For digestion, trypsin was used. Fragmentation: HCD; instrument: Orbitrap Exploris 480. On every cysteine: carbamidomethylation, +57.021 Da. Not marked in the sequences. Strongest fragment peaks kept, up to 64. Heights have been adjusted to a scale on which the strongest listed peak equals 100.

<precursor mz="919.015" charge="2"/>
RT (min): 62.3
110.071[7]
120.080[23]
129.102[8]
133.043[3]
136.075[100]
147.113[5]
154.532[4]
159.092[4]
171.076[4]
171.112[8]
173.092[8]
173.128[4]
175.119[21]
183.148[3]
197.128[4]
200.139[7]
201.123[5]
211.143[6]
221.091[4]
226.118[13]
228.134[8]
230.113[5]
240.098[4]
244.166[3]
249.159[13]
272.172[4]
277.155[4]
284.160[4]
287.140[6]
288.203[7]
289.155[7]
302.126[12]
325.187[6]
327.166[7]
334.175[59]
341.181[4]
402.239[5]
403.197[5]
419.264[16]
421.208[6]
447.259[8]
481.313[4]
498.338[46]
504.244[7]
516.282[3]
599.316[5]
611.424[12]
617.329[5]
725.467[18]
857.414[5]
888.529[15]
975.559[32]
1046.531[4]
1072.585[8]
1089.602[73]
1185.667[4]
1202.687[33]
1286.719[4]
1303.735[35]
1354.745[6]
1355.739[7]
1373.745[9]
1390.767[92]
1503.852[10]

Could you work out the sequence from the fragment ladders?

The precursor's neutral mass is 1836.015 Da, given m/z 919.015 and charge 2+.

We read the y series from the C-terminus, starting from water plus a proton (19.018):
y1 175.119: +156.101 = R
y2 288.203: +113.084 = L/I
y4 498.338: +210.135 = a mass that would fit L/I + P
y5 611.424: +113.086 = L/I
y6 725.467: +114.043 = N
y7 888.529: +163.062 = Y
y8 975.559: +87.030 = S
y9 1089.602: +114.043 = N
y10 1202.687: +113.085 = L/I
y11 1303.735: +101.048 = T
y12 1390.767: +87.032 = S
y13 1503.852: +113.085 = L/I
Spacing between the final y ion and MH+: 333.17 = a gap of unknown composition

For the b series, read from the N-terminus and start from a proton (1.007):
b2 171.112: +170.105 = a mass that would fit A + V, or G + L/I
b3 334.175: +163.063 = Y
b4 447.259: +113.084 = L/I

Putting the steps together: (170.105 Da)YLSTLNSYNL(210.135 Da)LR. This is not a full sequence. Each L may be isoleucine.

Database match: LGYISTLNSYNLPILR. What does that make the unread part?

170.105 Da is LG, whose residues add up to 170.106.
210.135 Da is PI, whose residues add up to 210.137.
The whole peptide comes to 1836.015 Da, against 1836.015 measured.

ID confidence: 0.99
Interpreted peaks: imm Y = 136.075, b2 = 171.112, internal IS-CO = 173.128, y1 = 175.119, internal LP-CO = 183.148, internal LN-CO = 200.139, internal IS = 201.123, internal LP = 211.143, internal GY = 221.091, internal LN = 228.134, internal YI-CO = 249.159, internal YI = 277.155, y2 = 288.203, internal NLP = 325.187, b3 = 334.175, a4 = 419.264, internal GYIS = 421.208, b4 = 447.259, y4-NH3 = 481.313, y4 = 498.338, b5-H2O = 516.282, y5 = 611.424, b6-H2O = 617.329, y6 = 725.467, y7 = 888.529, y8 = 975.559, y9-NH3 = 1072.585, y9 = 1089.602, y10-NH3 = 1185.667, y10 = 1202.687, y11-NH3 = 1286.719, y11 = 1303.735, y12-NH3 = 1373.745, y12 = 1390.767, y13 = 1503.852